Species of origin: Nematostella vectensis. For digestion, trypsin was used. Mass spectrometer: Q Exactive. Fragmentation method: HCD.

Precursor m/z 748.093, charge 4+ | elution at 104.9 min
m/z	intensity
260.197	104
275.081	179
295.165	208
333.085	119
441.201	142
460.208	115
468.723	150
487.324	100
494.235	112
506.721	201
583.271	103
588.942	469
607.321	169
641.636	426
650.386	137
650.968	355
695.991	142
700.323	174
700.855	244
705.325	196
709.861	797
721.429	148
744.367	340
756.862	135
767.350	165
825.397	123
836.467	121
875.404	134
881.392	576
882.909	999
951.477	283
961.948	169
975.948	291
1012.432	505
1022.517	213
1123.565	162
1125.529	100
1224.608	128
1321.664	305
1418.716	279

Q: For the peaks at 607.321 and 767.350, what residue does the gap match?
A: Observed 160.029, residue mass 160.031, matched to cysteine (C) with carbamidomethylation.

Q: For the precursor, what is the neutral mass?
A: Applying (m/z − 1.00728) × 4 yields 2988.343 Da.

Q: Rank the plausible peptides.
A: GLHGELC[+57.0215]NMIDGC[+57.0215]NPPTTADDAYNLIK
Match confidence: very high, 99%

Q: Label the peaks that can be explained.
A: y2 260.197, int. C[+57.0215]N 275.081, int. DGC[+57.0215] 333.085, b8++ 441.201, y4 487.324, b5 494.235, b9++ 506.721, int. PPTTAD 583.271, b6 607.321, y5 650.386, y13-H2O++ 700.855, y13++ 709.861, y6 721.429, b7 767.350, y16++ 875.404, b8 881.392, y8 951.477, b9 1012.432, y9 1022.517, y10 1123.565, b10 1125.529, y11 1224.608, y12 1321.664, y13 1418.716

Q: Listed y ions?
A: y2, y4, y5, y6, y8, y9, y10, y11, y12, y13 and y16.

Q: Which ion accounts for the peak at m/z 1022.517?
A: Identity of m/z 1022.517: y9 - the last 9 residues (ADDAYNLIK), charge 1+.

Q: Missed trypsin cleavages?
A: The peptide contains none.